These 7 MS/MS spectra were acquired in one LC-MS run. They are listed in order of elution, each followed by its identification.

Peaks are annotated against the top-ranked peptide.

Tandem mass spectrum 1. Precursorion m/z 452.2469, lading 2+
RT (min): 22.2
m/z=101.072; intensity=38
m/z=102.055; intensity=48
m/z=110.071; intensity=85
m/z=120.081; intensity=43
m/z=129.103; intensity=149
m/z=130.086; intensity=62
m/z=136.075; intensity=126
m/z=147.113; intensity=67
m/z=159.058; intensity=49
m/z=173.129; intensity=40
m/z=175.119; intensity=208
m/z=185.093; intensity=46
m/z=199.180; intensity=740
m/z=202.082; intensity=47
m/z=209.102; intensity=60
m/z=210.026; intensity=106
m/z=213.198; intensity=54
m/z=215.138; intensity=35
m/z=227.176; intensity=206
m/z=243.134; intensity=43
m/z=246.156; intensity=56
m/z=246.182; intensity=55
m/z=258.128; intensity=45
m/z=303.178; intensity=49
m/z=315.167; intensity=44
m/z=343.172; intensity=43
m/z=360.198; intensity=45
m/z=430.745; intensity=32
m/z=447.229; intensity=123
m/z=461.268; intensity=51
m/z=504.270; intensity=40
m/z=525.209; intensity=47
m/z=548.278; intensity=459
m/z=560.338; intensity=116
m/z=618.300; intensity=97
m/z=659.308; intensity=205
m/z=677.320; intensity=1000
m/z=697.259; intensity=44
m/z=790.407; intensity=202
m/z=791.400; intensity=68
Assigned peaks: 175.119 -> y1 +R, 246.156 -> y2 +A, 360.198 -> y3 +N, 447.229 -> y4 +S, 548.278 -> y5 +T, 677.320 -> y6 +E, 790.407 -> y7 +L, 227.176 -> b2 +LL, 343.172 -> y3-NH3, 659.308 -> y6-H2O, 199.180 -> a2, 202.082 -> int SN, 215.138 -> int LE-CO, 243.134 -> int LE, 102.055 -> E immonium
Potential peptides:
#1 LLETSNAR 0.99
Monoisotopic mass: 902.4821 Da; Measured neutral mass: 902.479 Da; Residues whose order the peaks leave open: none

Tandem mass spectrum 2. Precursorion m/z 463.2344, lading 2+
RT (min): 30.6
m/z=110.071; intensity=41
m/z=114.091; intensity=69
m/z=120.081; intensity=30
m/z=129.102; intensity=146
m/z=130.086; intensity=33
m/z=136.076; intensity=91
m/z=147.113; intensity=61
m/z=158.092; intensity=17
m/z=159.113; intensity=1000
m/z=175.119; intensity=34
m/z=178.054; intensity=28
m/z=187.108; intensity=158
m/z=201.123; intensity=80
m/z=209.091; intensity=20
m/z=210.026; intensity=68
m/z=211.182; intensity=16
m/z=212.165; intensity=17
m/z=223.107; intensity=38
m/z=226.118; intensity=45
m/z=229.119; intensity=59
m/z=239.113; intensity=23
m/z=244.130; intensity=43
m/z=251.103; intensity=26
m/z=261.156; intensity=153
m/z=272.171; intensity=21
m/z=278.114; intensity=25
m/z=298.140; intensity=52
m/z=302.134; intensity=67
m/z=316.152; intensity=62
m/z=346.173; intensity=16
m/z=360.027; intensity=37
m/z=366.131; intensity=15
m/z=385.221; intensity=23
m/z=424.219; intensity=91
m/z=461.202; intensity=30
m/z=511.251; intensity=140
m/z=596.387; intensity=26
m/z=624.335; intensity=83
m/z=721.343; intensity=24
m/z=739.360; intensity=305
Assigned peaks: 147.113 -> y1 +K, 261.156 -> y2 +N, 424.219 -> y3 +Y, 511.251 -> y4 +S, 624.335 -> y5 +L, 739.360 -> y6 +D, 187.108 -> b2 +SV, 302.134 -> b3 +D, 129.102 -> y1-H2O, 130.086 -> y1-NH3, 244.130 -> y2-NH3, 159.113 -> a2, 201.123 -> int LS, 223.107 -> int SY-CO, 229.119 -> int DL, 251.103 -> int SY, 278.114 -> int YN, 298.140 -> int DLS-H2O, 316.152 -> int DLS, 136.076 -> Y immonium
Potential peptides:
#1 SVDLSYNK 0.99
Monoisotopic mass: 924.4553 Da; Measured neutral mass: 924.454 Da; Residues whose order the peaks leave open: S1-V2

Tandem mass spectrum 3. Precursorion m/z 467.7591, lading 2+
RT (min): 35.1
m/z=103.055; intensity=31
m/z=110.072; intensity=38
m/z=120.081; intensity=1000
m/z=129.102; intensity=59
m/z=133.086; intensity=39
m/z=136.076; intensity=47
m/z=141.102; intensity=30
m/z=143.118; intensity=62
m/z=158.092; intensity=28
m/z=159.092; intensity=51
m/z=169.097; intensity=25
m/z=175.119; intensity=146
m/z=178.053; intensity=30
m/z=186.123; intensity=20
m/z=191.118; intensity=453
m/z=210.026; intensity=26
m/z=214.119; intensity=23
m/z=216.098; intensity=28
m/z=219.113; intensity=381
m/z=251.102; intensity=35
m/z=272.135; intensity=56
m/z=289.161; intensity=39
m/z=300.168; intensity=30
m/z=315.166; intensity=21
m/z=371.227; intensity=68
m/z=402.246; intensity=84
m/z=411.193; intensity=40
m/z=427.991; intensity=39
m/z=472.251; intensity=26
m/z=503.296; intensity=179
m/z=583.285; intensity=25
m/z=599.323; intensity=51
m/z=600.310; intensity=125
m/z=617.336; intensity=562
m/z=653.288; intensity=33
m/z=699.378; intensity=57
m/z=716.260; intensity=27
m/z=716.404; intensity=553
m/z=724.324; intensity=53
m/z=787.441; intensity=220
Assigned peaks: 175.119 -> y1 +R, 289.161 -> y2 +N, 402.246 -> y3 +I, 503.296 -> y4 +T, 617.336 -> y5 +N, 716.404 -> y6 +V, 787.441 -> y7 +A, 219.113 -> b2 +FA, 158.092 -> y1-NH3, 272.135 -> y2-NH3, 599.323 -> y5-H2O, 600.310 -> y5-NH3, 699.378 -> y6-NH3, 300.168 -> b3-H2O, 191.118 -> a2, 186.123 -> int VN-CO, 214.119 -> int VN, 216.098 -> int NT, 315.166 -> int VNT, 120.081 -> F immonium
Potential peptides:
#1 FAVNTINR 0.99
Monoisotopic mass: 933.5032 Da; Measured neutral mass: 933.504 Da; Residues whose order the peaks leave open: none

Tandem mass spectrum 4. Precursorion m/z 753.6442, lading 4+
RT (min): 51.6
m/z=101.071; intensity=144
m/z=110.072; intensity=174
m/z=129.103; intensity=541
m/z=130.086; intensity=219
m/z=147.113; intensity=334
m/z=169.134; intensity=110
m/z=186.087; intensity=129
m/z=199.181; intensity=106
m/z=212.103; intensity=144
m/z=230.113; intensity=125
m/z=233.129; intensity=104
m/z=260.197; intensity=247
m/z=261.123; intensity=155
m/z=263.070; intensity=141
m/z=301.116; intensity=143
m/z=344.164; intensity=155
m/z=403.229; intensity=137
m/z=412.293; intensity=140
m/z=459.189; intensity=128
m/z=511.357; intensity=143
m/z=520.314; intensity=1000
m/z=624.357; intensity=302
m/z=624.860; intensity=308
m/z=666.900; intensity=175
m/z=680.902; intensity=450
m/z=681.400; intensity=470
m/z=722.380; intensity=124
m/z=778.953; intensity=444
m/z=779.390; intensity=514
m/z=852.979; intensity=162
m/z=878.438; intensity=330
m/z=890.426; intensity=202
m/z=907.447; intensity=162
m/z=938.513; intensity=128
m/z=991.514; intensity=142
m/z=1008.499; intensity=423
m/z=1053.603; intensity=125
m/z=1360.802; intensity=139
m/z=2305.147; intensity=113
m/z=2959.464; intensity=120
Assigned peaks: 147.113 -> y1 +K, 260.197 -> y2 +I, 520.314 -> y4 +PY, 722.380 -> y6 +SD, 779.390 -> y7 +G, 907.447 -> y8 +Q, 1008.499 -> y9 +T, 412.293 -> b4, 511.357 -> b5 +V, 624.357 -> b12 2+, 1360.802 -> b13 +L, 680.902 -> b13 2+, 778.953 -> b15 2+ +PV, 938.513 -> b18 2+ +M(+15.99)DG, 129.103 -> y1-H2O, 130.086 -> y1-NH3, 890.426 -> y8-NH3, 186.087 -> int GQ, 212.103 -> int QT-H2O, 230.113 -> int QT, 233.129 -> int PY-CO, 261.123 -> int PY, 263.070 -> int M(+15.99)D, 301.116 -> int DGQ, 344.164 -> int PVM(+15.99), 459.189 -> int PVM(+15.99)D, 101.071 -> Q immonium, 110.072 -> H immonium, 624.860 -> b12 2+ isotope, 681.400 -> b13 2+ isotope
Potential peptides:
#1 KALVVTIQEAHGLPVM(+15.99)DGQTQGSDPYIK 0.90
Monoisotopic mass: 3010.5434 Da; Protein's organism: Rattus norvegicus; Measured neutral mass: 3010.548 Da; Residues whose order the peaks leave open: K1-V4, T6-G12, P14-V15, M16-G18, S23-D24, P25-Y26

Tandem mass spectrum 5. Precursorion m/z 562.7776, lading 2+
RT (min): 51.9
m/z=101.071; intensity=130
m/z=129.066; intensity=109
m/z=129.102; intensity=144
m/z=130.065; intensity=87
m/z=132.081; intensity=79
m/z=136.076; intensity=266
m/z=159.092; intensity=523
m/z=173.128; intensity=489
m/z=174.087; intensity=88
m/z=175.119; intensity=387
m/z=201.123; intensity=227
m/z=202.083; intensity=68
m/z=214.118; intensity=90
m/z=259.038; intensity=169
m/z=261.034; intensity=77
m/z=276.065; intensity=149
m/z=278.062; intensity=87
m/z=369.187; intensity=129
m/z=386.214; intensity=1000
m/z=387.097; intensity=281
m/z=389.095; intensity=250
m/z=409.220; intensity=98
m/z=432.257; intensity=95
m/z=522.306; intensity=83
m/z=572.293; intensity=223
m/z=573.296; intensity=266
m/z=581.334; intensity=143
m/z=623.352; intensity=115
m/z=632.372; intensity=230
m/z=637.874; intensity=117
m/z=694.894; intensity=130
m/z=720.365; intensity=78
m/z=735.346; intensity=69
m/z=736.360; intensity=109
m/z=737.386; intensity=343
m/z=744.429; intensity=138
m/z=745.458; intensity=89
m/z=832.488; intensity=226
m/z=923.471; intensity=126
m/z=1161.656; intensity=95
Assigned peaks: 175.119 -> y1 +R, 409.220 -> y3 +SF, 522.306 -> y4 +I, 623.352 -> y5 +T, 737.386 -> y6 +N, 923.471 -> y7 +W, 202.083 -> b2 +NS, 720.365 -> y6-NH3, 174.087 -> a2, 159.092 -> W immonium
Potential peptides:
#1 NSWNTISFR 0.99
Monoisotopic mass: 1123.5411 Da; Protein's organism: Rattus norvegicus; Measured neutral mass: 1123.541 Da; Residues whose order the peaks leave open: N1-S2, S7-F8

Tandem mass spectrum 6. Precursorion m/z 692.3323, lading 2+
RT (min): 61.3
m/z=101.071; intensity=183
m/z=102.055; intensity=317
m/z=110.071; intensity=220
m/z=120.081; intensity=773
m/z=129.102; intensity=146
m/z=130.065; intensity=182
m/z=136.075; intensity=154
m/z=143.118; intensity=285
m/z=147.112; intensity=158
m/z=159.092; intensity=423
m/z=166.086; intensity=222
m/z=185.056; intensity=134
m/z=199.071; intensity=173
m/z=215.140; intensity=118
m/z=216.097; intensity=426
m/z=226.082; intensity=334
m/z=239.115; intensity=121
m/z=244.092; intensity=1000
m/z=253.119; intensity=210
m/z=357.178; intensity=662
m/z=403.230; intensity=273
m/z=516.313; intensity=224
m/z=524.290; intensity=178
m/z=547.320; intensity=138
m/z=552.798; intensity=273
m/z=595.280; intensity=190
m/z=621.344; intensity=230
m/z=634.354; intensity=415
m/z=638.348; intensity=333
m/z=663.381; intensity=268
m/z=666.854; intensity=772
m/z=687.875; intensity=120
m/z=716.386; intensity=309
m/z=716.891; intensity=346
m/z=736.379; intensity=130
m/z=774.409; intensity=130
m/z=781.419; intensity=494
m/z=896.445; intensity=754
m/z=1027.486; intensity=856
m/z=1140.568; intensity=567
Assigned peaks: 547.320 -> y5, 634.354 -> y6 +S, 781.419 -> y7 +F, 896.445 -> y8 +D, 1027.486 -> y9 +M, 1140.568 -> y10 +L, 244.092 -> b2 +NE, 357.178 -> b3 +L, 226.082 -> b2-H2O, 216.097 -> a2, 102.055 -> E immonium, 120.081 -> F immonium
Potential peptides:
#1 NELMDFSTSLAR 0.99
Monoisotopic mass: 1382.6500 Da; Measured neutral mass: 1382.650 Da; Residues whose order the peaks leave open: N1-E2, T8-R12

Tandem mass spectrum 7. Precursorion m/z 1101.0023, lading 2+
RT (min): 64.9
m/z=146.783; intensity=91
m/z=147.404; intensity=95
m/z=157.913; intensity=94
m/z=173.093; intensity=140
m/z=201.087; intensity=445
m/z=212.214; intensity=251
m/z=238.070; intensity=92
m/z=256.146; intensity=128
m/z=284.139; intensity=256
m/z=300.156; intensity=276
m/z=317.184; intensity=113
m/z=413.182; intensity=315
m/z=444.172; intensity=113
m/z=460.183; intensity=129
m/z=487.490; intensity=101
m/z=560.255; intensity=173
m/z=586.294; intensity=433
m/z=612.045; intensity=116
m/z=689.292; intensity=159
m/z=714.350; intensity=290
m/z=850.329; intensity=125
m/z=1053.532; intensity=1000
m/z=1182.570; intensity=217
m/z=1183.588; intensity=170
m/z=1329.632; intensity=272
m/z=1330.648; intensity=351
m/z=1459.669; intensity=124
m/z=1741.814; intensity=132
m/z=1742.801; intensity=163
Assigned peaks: 586.294 -> y5, 714.350 -> y6 +Q, 1053.532 -> y9 +PLE, 1182.570 -> y10 +E, 1329.632 -> y11 +F, 1741.814 -> y14 +PWE, 201.087 -> b2 +AE, 300.156 -> b3 +V, 460.183 -> b4 +C(+57.02), 173.093 -> a2, 256.146 -> int PW-CO, 284.139 -> int PW, 413.182 -> int PWE, 444.172 -> int C(+57.02)PW, 689.292 -> int PWEFE
Potential peptides:
#1 AEVC(+57.02)PWEFEPLEQPNAER 0.90
Monoisotopic mass: 2199.9895 Da; Measured neutral mass: 2199.990 Da; Residues whose order the peaks leave open: A1-E2, P5-E7, P10-E12, P14-R18

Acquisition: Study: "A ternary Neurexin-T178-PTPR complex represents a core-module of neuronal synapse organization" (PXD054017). Organisms in this study: Mus musculus and Rattus norvegicus. Brain or neuron membrane fractions solubilized in CL-91, affinity-purified, run briefly on SDS-PAGE, lanes cut in two sections, in-gel trypsin digest; nanoLC C18, acetic acid/acetonitrile gradient, Orbitrap Elite (CID top10) or Q Exactive HF-X (HCD top25), positive mode. Protein digestion was performed with trypsin.